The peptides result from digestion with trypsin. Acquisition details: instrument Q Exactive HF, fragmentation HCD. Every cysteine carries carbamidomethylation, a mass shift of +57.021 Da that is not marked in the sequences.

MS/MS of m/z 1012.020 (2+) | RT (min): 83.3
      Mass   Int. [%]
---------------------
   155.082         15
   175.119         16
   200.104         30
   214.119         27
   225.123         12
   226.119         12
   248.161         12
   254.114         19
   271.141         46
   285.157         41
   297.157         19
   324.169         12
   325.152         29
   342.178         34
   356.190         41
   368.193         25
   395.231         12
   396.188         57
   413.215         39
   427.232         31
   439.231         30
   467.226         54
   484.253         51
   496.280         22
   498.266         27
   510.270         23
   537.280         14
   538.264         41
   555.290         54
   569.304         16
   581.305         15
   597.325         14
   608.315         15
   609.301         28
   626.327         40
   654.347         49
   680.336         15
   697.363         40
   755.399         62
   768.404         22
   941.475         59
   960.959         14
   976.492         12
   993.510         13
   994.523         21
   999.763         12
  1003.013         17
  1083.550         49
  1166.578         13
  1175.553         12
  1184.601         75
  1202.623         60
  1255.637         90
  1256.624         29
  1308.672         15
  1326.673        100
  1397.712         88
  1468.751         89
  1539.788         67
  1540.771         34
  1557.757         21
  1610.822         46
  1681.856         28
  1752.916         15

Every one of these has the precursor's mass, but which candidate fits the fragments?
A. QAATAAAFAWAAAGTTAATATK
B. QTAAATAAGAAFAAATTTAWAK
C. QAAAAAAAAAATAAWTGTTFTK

C. Count of matched b and y ions: 5 for A, 0 for B and 25 for C.

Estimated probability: 99%
Fragment ions: [(248.161, "y2"), (395.231, "y3"), (496.280, "y4"), (597.325, "y5"), (654.347, "y6"), (755.399, "y7"), (941.475, "y8"), (1083.550, "y10"), (1184.601, "y11"), (1255.637, "y12"), (1326.673, "y13"), (1397.712, "y14"), (1468.751, "y15"), (1539.788, "y16"), (1610.822, "y17"), (1681.856, "y18"), (200.104, "b2"), (271.141, "b3"), (342.178, "b4"), (413.215, "b5"), (484.253, "b6"), (555.290, "b7"), (626.327, "b8"), (697.363, "b9"), (768.404, "b10"), (1166.578, "y11-H2O"), (1308.672, "y13-H2O"), (254.114, "b3-NH3"), (324.169, "b4-H2O"), (325.152, "b4-NH3"), (396.188, "b5-NH3"), (467.226, "b6-NH3"), (537.280, "b7-H2O"), (538.264, "b7-NH3"), (608.315, "b8-H2O"), (609.301, "b8-NH3"), (680.336, "b9-NH3"), (993.510, "b13-H2O"), (1003.013, "precursor-H2O 2+"), (214.119, "int AAA"), (285.157, "int AAAA")]